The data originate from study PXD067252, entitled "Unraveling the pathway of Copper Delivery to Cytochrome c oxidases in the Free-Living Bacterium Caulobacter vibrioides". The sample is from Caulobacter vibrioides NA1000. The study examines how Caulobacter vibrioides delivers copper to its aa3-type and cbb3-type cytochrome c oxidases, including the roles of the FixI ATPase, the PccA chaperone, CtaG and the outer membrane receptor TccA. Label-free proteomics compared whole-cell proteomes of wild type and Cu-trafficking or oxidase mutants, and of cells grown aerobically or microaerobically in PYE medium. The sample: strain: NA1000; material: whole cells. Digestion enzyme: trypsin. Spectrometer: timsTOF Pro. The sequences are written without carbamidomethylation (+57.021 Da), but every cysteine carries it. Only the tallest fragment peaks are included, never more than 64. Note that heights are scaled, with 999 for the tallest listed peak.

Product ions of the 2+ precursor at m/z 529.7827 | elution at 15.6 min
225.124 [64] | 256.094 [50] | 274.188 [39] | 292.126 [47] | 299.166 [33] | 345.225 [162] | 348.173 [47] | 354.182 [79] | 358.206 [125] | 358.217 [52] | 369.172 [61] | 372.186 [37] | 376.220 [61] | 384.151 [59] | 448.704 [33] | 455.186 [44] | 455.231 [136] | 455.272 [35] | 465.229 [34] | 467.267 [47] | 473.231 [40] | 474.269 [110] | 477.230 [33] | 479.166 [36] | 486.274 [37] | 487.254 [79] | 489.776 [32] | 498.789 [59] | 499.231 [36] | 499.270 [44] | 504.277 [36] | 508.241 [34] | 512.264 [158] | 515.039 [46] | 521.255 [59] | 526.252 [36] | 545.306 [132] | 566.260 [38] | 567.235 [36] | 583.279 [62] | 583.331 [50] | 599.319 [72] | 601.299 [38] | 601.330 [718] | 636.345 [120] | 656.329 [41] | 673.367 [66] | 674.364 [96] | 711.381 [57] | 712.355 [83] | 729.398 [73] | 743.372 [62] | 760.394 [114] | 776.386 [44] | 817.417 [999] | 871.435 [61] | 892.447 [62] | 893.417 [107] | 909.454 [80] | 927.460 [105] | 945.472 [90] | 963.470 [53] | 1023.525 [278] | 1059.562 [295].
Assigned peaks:
817.417 → y8
345.225 → y3
545.306 → y5
760.394 → y7
474.269 → y4
927.460 → y9-H2O
945.472 → y9
673.367 → y6
225.124 → b2-NH3
743.372 → y7-NH3
369.172 → b4-NH3
656.329 → y6-NH3
274.188 → y2
372.186 → y7-NH3++
Match: LQGSQAEAVR - very high
Molecular formula: C43H75N15O16 | Theoretical neutral mass: 1057.5516 Da | Precursor error: -0.7 ppm | Share of listed intensity explained: 34% | Bonds covered: 8 of 9 | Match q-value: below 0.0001 | Protein's organism: Caulobacter vibrioides | Residues the ladder does not order: V9-R10